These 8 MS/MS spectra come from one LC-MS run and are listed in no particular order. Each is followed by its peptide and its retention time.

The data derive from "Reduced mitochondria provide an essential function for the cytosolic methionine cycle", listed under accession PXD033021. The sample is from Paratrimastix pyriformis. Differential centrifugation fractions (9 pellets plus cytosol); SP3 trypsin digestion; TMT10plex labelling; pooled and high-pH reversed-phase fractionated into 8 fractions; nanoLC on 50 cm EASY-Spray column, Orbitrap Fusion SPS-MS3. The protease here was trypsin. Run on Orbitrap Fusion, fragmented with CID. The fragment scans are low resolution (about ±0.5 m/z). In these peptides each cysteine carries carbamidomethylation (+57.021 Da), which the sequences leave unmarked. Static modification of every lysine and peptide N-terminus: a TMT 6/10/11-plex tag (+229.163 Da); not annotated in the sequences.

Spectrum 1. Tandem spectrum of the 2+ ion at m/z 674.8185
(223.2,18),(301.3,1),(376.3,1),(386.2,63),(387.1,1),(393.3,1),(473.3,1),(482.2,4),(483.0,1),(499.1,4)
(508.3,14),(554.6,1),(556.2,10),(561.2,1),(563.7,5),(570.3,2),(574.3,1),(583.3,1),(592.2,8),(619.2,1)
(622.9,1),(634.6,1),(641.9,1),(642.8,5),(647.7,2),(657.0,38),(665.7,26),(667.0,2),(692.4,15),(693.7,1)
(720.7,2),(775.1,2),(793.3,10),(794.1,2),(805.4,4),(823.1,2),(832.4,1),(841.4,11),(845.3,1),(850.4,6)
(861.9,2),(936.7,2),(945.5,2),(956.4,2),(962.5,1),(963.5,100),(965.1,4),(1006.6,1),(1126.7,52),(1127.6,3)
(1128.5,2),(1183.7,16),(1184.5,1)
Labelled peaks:
| m/z | ion |
|---|---|
| 223.2 | y2 |
| 386.2 | y3 |
| 499.1 | y4 |
| 556.2 | y5 |
| 657.0 | y6 |
| 841.4 | y8 |
| 956.4 | y9 |
| 508.3 | b2 |
| 692.4 | b4 |
| 793.3 | b5 |
| 850.4 | b6 |
| 963.5 | b7 |
| 1126.7 | b8 |
| 1183.7 | b9 |
| 482.2 | y4-NH3 |
| 665.7 | prec-H2O++ |
| 387.1 | y3 isotope |
| 794.1 | b5 isotope |
| 1127.6 | b8 isotope |
| 1184.5 | b9 isotope |
Assignment: YDPSTGIYGM[+15.9949] (confident, 99%)
tR = 101.5 min

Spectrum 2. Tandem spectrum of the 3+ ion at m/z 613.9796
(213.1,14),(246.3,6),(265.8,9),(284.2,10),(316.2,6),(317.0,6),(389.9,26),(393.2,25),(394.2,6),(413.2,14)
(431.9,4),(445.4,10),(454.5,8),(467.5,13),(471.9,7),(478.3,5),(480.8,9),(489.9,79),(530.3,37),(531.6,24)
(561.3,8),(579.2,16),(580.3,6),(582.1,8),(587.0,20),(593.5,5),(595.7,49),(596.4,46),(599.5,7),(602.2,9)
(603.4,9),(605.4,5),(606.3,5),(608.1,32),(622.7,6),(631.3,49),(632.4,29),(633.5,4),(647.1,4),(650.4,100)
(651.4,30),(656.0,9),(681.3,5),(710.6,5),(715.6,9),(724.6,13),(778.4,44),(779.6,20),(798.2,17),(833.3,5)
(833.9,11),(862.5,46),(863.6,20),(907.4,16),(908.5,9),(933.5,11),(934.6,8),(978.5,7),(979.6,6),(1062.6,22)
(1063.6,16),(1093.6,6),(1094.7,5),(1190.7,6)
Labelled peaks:
| m/z | ion |
|---|---|
| 246.3 | y2 |
| 393.2 | y3 |
| 530.3 | y4 |
| 265.8 | y4++ |
| 631.3 | y5 |
| 316.2 | y5++ |
| 778.4 | y6 |
| 389.9 | y6++ |
| 907.4 | y7 |
| 454.5 | y7++ |
| 978.5 | y8 |
| 489.9 | y8++ |
| 1093.6 | y9 |
| 1190.7 | y10 |
| 595.7 | y10++ |
| 478.3 | b2 |
| 579.2 | b3 |
| 650.4 | b4 |
| 862.5 | b6 |
| 933.5 | b7 |
| 467.5 | b7++ |
| 1062.6 | b8 |
| 605.4 | b9++ |
| 656.0 | b10++ |
| 724.6 | b11++ |
| 798.2 | b12++ |
| 833.3 | b13++ |
| 445.4 | y7-H2O++ |
| 480.8 | y8-H2O++ |
| 587.0 | y10-H2O++ |
| 561.3 | b3-H2O |
| 715.6 | b11-H2O++ |
| 608.1 | prec-H2O+++ |
| 394.2 | y3 isotope |
| 580.3 | b3 isotope |
| 651.4 | b4 isotope |
| 863.6 | b6 isotope |
| 908.5 | y7 isotope |
| 934.6 | b7 isotope |
| 1063.6 | b8 isotope |
Assignment: TFTAPDAEFTHFAR (confident, 99%)
tR = 97.2 min

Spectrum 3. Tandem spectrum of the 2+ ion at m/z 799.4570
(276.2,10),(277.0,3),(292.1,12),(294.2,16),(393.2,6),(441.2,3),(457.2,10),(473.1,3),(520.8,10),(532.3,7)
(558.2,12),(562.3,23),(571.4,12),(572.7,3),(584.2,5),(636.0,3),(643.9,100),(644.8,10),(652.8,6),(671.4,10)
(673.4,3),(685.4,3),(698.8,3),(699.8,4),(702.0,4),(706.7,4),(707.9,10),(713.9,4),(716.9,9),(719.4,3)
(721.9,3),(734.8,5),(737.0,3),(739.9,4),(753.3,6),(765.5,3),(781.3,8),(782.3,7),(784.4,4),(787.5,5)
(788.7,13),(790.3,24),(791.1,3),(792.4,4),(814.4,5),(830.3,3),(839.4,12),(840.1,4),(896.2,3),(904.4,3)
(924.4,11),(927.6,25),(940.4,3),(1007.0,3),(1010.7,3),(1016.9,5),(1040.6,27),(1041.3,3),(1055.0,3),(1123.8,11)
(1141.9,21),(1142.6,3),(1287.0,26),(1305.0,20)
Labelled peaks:
| m/z | ion |
|---|---|
| 294.2 | y2 |
| 457.2 | y3 |
| 558.2 | y4 |
| 671.4 | y5 |
| 784.4 | y6 |
| 685.4 | b4 |
| 814.4 | b5 |
| 927.6 | b6 |
| 1040.6 | b7 |
| 1141.9 | b8 |
| 1305.0 | b9 |
| 276.2 | y2-H2O |
| 1123.8 | b8-H2O |
| 1287.0 | b9-H2O |
| 790.3 | prec-H2O++ |
Assignment: QILTEILTYQF (confident, 99%)
tR = 183.9 min

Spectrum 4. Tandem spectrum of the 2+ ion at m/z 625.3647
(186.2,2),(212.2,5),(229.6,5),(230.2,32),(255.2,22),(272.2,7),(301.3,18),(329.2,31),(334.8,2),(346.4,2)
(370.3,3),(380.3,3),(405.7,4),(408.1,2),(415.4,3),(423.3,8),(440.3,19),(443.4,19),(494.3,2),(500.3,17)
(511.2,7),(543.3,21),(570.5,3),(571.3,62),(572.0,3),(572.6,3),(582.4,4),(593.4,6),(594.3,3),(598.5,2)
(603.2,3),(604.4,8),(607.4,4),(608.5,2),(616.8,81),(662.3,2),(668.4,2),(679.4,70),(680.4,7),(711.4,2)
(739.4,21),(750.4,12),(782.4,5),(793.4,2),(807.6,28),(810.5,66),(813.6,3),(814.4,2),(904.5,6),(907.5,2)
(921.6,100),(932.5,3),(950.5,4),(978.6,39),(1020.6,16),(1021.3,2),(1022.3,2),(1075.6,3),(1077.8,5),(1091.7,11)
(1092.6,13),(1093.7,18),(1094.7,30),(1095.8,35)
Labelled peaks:
| m/z | ion |
|---|---|
| 272.2 | y2 |
| 511.2 | y5 |
| 582.4 | y6 |
| 679.4 | y7 |
| 921.6 | y9 |
| 329.2 | b1 |
| 571.3 | b3 |
| 668.4 | b4 |
| 739.4 | b5 |
| 810.5 | b6 |
| 907.5 | b7 |
| 978.6 | b8 |
| 1075.6 | b9 |
| 255.2 | y2-NH3 |
| 423.3 | y4-NH3 |
| 494.3 | y5-NH3 |
| 662.3 | y7-NH3 |
| 904.5 | y9-NH3 |
| 301.3 | a1 |
| 543.3 | a3 |
| 440.3 | y4 or b2-NH3 |
| 616.8 | prec-H2O++ |
| 680.4 | y7 isotope |
Assignment: VQNPAAPAPR (fairly confident, 90%); else VNQPAAPAPR (doubtful, 10%)
tR = 54.1 min

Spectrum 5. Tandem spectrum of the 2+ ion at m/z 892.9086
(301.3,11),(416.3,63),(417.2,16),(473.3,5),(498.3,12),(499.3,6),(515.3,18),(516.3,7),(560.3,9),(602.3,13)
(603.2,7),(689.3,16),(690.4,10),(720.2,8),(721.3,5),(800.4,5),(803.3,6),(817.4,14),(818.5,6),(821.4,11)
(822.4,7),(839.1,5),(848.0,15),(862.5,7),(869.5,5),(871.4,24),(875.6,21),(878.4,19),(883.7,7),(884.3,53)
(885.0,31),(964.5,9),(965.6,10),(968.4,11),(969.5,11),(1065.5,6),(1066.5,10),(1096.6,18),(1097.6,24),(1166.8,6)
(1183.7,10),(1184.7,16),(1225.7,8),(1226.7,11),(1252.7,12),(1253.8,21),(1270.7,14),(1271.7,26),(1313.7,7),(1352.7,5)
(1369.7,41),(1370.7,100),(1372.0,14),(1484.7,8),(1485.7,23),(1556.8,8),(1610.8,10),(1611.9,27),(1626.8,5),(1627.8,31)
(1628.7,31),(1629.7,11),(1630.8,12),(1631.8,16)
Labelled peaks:
| m/z | ion |
|---|---|
| 515.3 | y4 |
| 602.3 | y5 |
| 689.3 | y6 |
| 817.4 | y7 |
| 964.5 | y8 |
| 1065.5 | y9 |
| 1225.7 | y10 |
| 1369.7 | y12 |
| 1484.7 | y13 |
| 301.3 | b1 |
| 416.3 | b2 |
| 473.3 | b3 |
| 560.3 | b4 |
| 720.2 | b5 |
| 821.4 | b6 |
| 968.4 | b7 |
| 1096.6 | b8 |
| 1183.7 | b9 |
| 1270.7 | b10 |
| 1610.8 | b13 |
| 498.3 | y4-NH3 |
| 800.4 | y7-NH3 |
| 1352.7 | y12-NH3 |
| 803.3 | b6-H2O |
| 1252.7 | b10-H2O |
| 884.3 | prec-H2O++ |
| 417.2 | b2 isotope |
| 499.3 | y4-NH3 isotope |
| 516.3 | y4 isotope |
| 721.3 | b5 isotope |
| 818.5 | y7 isotope |
| 822.4 | b6 isotope |
Assignment: ADGSCTFQSSPNER (confident, 99%)
tR = 51.9 min

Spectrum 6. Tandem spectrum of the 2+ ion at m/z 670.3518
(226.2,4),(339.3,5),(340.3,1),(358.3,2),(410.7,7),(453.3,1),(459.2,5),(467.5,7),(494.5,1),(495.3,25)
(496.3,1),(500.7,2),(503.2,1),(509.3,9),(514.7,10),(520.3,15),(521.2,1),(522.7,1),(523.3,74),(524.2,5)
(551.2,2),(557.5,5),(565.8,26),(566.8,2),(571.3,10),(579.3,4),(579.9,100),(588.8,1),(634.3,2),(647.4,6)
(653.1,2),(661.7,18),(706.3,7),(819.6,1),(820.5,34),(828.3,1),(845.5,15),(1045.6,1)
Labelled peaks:
| m/z | ion |
|---|---|
| 520.3 | y4 |
| 634.3 | y5 |
| 845.5 | y7 |
| 358.3 | b2 |
| 495.3 | b3 |
| 706.3 | b5 |
| 820.5 | b6 |
| 410.7 | b6++ |
| 459.2 | b7++ |
| 1045.6 | b8 |
| 523.3 | b8++ |
| 579.9 | b9++ |
| 661.7 | prec-H2O++ |
| 496.3 | b3 isotope |
| 521.2 | y4 isotope |
Assignment: GAHPNNPQIY (confident, 99%)
tR = 53.1 min

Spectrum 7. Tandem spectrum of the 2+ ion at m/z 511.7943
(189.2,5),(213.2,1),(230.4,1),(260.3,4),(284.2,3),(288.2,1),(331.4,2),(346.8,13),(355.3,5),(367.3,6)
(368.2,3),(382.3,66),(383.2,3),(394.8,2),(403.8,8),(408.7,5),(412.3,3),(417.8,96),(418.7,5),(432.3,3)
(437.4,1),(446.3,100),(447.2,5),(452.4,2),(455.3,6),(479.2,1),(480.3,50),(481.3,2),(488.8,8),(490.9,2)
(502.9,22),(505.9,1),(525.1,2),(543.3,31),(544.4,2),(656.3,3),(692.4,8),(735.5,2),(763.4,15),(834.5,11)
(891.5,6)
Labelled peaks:
| m/z | ion |
|---|---|
| 189.2 | y2 |
| 260.3 | y3 |
| 331.4 | y4 |
| 446.3 | y5 |
| 543.3 | y6 |
| 656.3 | y7 |
| 367.3 | b1 |
| 480.3 | b2 |
| 692.4 | b4 |
| 346.8 | b4++ |
| 763.4 | b5 |
| 382.3 | b5++ |
| 834.5 | b6 |
| 417.8 | b6++ |
| 891.5 | b7 |
| 452.4 | a2 |
| 502.9 | prec-H2O++ |
| 447.2 | y5 isotope |
| 481.3 | b2 isotope |
| 544.4 | y6 isotope |
Assignment: HIPDAAGL (confident, 99%)
tR = 78.1 min

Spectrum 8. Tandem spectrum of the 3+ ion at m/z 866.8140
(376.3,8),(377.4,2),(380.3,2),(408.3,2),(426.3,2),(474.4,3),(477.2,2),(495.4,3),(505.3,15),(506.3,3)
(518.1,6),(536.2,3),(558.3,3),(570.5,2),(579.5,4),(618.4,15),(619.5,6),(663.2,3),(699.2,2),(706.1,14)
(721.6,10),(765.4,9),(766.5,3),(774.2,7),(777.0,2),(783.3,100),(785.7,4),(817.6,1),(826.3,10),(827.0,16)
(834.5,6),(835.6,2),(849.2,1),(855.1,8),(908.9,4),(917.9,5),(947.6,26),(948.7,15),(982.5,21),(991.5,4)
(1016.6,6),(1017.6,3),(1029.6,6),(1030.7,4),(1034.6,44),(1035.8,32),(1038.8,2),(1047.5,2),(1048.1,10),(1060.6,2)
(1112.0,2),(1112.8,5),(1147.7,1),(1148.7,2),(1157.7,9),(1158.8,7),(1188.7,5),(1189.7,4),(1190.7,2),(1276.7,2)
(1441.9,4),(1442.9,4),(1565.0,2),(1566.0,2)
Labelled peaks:
| m/z | ion |
|---|---|
| 376.3 | y1 |
| 505.3 | y2 |
| 618.4 | y3 |
| 765.4 | y4 |
| 1029.6 | y6 |
| 1157.7 | y7 |
| 579.5 | y7++ |
| 706.1 | y10++ |
| 783.3 | y12++ |
| 826.3 | y13++ |
| 558.3 | b3 |
| 834.5 | b5 |
| 1034.6 | b7 |
| 1188.7 | b9 |
| 1441.9 | b12 |
| 721.6 | b12++ |
| 785.7 | b13++ |
| 1016.6 | b7-H2O |
| 947.6 | b6 or y15++ |
| 982.5 | b16-H2O++ or b16-NH3++ |
| 377.4 | y1 isotope |
| 506.3 | y2 isotope |
| 619.5 | y3 isotope |
| 766.5 | y4 isotope |
| 835.6 | b5 isotope |
| 1030.7 | y6 isotope |
| 1158.8 | y7 isotope |
| 1189.7 | b9 isotope |
| 1442.9 | b12 isotope |
Assignment: SLQFEISPGPGVQYTFIEK (confident, 99%)
tR = 143.4 min